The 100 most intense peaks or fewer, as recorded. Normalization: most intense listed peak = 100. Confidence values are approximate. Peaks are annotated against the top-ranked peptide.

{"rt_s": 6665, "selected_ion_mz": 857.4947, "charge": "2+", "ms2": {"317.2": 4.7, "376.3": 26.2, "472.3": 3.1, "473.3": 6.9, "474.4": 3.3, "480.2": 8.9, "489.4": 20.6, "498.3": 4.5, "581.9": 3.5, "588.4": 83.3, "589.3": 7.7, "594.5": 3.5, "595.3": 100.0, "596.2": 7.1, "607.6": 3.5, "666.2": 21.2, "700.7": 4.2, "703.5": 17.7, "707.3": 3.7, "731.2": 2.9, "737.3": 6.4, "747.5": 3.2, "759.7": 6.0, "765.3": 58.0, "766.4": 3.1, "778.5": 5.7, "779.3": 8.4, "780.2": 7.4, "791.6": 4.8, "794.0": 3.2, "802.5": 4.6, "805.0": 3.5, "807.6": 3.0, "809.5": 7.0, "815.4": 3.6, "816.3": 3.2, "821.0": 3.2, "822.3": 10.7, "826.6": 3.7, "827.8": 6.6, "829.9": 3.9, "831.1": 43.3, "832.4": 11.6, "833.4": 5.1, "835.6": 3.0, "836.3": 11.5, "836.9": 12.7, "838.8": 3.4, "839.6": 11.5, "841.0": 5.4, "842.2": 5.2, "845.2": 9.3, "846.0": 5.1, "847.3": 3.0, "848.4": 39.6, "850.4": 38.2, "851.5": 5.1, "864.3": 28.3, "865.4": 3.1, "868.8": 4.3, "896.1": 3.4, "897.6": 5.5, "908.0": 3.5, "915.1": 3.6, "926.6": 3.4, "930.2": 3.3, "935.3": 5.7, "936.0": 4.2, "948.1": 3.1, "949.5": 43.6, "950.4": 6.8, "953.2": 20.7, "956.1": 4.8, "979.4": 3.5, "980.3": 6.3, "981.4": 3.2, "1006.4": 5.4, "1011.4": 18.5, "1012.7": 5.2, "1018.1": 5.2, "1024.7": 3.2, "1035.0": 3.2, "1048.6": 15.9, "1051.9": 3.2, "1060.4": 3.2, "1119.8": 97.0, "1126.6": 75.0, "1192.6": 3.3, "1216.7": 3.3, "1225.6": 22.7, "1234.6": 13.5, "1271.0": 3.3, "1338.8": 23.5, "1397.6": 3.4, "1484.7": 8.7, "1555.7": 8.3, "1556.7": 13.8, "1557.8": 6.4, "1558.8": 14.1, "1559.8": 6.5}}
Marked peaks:
* 376.3 = y1 +K[TMT6plex]
* 489.4 = y2 +L
* 588.4 = y3 +V
* 703.5 = y4 +D
* 850.4 = y5 +F
* 949.5 = y6 +V
* 1048.6 = y7 +V
* 1119.8 = y8 +A
* 1234.6 = y9 +D
* 317.2 = b1 +[TMT6plex]-S
* 480.2 = b2 +Y
* 595.3 = b3 +D
* 666.2 = b4 +A
* 765.3 = b5 +V
* 864.3 = b6 +V
* 1011.4 = b7 +F
* 1126.6 = b8 +D
* 1225.6 = b9 +V
* 1338.8 = b10 +L
* 472.3 = y2-NH3
* 832.4 = y5-H2O
* 1216.7 = y9-H2O
* 737.3 = a5
* 848.4 = parent-H2O++
* 589.3 = y3 isotope
* 596.2 = b3 isotope
* 766.4 = b5 isotope
* 851.5 = y5 isotope
* 865.4 = b6 isotope
* 950.4 = y6 isotope
Hits:
- [TMT6plex]-SYDAVVFDVLK[TMT6plex]: very high
Modifications: a TMT 6/10/11-plex tag on the N-terminus and a TMT 6/10/11-plex tag on K11
Matched intensity: 66%
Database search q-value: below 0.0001
Protein match: Ras-specific guanine nucleotide-releasing factor RalGPS1 (Ralgps1, A2AR50)
Position in protein: 38-48

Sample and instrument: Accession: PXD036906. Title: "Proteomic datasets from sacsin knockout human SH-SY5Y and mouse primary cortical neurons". The sample was sourced from Mus musculus. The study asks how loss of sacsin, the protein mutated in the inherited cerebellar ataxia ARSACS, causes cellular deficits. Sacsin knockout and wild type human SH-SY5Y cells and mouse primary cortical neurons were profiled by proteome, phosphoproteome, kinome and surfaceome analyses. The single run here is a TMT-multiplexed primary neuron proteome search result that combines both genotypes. The protease used was trypsin. Fragmentation used: CID. Fragment tolerance: 0.5 m/z.